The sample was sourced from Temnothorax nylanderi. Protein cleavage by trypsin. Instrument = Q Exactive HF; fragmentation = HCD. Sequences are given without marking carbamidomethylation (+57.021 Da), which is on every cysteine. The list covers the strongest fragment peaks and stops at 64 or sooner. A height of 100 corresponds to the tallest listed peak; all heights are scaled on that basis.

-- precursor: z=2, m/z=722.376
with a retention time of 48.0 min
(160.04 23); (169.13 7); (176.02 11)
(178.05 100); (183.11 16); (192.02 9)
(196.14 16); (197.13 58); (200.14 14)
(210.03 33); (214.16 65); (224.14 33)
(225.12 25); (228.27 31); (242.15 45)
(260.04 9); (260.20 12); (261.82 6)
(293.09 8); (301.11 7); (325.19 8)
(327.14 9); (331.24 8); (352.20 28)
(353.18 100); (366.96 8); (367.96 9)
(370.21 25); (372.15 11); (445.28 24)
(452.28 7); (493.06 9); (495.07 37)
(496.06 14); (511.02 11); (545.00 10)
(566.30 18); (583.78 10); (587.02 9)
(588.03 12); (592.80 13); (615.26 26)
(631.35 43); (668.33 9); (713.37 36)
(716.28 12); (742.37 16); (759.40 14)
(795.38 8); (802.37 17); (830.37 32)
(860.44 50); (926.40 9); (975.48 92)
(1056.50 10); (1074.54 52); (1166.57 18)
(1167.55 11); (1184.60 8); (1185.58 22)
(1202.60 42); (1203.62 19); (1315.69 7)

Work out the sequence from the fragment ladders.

Precursor m/z 722.376, charge 2+, neutral mass 1442.737 Da.

In the y series, reading runs from the C-terminus and begins at water plus a proton (19.018):
y2 260.20: +241.18 = perhaps K + L/I (order unknown)
y3 331.24: +71.04 = A
y4 445.28: +114.04 = N
y? 631.35: +186.07 = perhaps W, or A + D, or E + G (order unknown)
y? 759.40: +128.05 = Q
y? 860.44: +101.04 = T
y? 975.48: +115.04 = D
y? 1074.54: +99.06 = V
y? 1202.60: +128.06 = Q
y? 1315.69: +113.09 = L/I
The whole peptide (MH+) lies 128.05 above the last y ion, matching Q

b series, N-terminal residue first, counted from a proton (1.007):
b2 242.15: +241.14 = perhaps L/I + Q (order unknown)
b3 370.21: +128.06 = Q

Together the steps give QLQVDTQ[gap 186.07]NA[gap 241.18], with each open stretch written as its mass. L stands for leucine or isoleucine, which have the same mass.

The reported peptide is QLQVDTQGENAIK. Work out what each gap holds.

GE weighs 186.064, for the gap of 186.07.
IK weighs 241.179, for the gap of 241.18.
The whole peptide comes to 1442.737 Da, against 1442.737 measured.

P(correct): 99%
Peak annotations:
mz,ion
214.16,a(2)
224.14,b(2)-18
225.12,b(2)-17
242.15,b(2)
260.20,y(2)
301.11,int(GEN)
331.24,y(3)
352.20,b(3)-18
353.18,b(3)-17
370.21,b(3)
372.15,int(GENA)
445.28,y(4)
566.30,b(5)-18
592.80,y(11)-18^2
631.35,y(6)
668.33,b(6)-17
713.37,precursor-18^2
742.37,y(7)-17
759.40,y(7)
860.44,y(8)
975.48,y(9)
1074.54,y(10)
1184.60,y(11)-18
1185.58,y(11)-17
1202.60,y(11)
1315.69,y(12)